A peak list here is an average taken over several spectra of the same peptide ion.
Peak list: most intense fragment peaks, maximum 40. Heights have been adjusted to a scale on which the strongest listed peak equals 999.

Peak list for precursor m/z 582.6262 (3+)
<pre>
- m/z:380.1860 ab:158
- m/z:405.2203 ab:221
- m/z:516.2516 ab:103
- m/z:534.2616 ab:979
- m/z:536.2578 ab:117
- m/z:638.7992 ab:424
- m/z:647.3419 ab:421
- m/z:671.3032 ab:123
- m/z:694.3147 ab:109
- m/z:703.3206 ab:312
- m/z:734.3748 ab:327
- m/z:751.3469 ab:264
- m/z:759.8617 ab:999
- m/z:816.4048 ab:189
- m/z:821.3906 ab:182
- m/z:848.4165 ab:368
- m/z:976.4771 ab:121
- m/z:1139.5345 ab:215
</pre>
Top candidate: NLLEHYQNSIEMVR (99%)
Share of listed intensity explained: 93%
Cleavages seen: 11 of 13
Peak assignments: 380.19 internal-LEH | 405.22 y(3) | 516.25 y(4)-H2O | 534.26 y(4) | 638.80 y(10)(2+) | 647.34 y(5) | 694.31 y(11)-H2O(2+) | 703.32 y(11)(2+) | 734.37 y(6) | 751.35 y(12)-NH3(2+) | 759.86 y(12)(2+) | 816.40 y(13)(2+) | 848.42 y(7) | 976.48 y(8) | 1139.53 y(9)

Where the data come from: The sample was sourced from Zea mays. How were the ions fragmented? By CID.